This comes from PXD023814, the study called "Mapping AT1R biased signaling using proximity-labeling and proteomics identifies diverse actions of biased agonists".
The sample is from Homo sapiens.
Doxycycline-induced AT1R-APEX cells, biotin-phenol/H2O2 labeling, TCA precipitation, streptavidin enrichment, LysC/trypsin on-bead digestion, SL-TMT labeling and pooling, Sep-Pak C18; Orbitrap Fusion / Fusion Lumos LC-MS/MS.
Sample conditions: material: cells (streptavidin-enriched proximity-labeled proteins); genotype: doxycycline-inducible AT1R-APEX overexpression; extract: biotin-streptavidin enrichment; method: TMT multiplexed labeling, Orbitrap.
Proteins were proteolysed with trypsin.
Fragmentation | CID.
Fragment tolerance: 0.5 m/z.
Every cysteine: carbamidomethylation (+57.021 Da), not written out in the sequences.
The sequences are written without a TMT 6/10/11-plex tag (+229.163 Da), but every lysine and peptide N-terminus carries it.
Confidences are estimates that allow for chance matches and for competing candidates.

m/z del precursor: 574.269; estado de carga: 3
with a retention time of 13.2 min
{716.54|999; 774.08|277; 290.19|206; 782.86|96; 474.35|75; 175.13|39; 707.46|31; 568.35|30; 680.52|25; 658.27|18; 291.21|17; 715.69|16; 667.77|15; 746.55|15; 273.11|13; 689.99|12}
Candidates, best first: no peptide assigned
Neutral mass: 1719.785 Da